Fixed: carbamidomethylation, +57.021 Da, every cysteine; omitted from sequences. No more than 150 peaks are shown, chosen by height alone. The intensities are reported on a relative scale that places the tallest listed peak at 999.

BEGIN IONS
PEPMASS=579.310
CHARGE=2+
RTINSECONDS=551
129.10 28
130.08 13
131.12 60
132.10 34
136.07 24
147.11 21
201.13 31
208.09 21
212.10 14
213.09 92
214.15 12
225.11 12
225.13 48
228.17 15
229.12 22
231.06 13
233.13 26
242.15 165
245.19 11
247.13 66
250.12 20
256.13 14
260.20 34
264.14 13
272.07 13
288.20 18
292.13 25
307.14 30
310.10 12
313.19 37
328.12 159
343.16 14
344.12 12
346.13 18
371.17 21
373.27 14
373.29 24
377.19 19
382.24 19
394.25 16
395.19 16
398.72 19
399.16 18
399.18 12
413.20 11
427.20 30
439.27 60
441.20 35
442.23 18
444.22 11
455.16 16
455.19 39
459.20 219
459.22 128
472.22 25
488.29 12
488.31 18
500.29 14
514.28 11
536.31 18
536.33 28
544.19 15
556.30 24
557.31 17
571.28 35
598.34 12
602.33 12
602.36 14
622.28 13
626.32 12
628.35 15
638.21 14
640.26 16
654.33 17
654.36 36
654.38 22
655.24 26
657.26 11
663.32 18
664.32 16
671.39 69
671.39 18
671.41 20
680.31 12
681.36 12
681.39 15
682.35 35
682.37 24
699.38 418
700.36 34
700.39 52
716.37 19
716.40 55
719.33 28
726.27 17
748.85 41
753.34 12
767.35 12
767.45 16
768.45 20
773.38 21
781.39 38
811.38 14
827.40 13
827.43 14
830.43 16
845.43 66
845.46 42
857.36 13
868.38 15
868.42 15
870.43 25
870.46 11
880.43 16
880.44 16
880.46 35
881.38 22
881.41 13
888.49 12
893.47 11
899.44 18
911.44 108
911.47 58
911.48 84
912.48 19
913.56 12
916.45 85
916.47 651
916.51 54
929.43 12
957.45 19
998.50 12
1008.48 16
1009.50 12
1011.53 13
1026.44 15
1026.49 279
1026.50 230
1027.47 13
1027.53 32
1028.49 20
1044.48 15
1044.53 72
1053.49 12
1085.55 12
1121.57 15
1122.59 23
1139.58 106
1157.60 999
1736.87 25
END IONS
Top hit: LQAENNDLLK, probability 99%
Mods: none; Intensity explained: 20%; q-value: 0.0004; Measured neutral mass: 1156.605 Da
Ion assignments:
916.47: y8
242.15: b2
1044.53: y9
845.43: y7
716.40: y6
225.13: b2-NH3
313.19: b3
260.20: y2
129.10: y1-H2O
373.29: y3
881.38: b8-NH3
147.11: y1
488.31: y4
899.44: y8-NH3
442.23: b4
880.43: b8-H2O
602.36: y5
827.43: y7-H2O
130.08: y1-NH3
1011.53: b9
344.12: int(NND)
214.15: a2

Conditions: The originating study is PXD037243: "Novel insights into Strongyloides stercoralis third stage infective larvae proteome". Organism(s): Strongyloides stercoralis. Conditions of this sample: material: infective third-stage larvae (iL3); time: 3 days agar plate culture; extract: RapiGest SF in TEAB lysate, tryptic digest. The enzyme used for digestion was trypsin. What were the spectra measured on? TripleTOF 5600.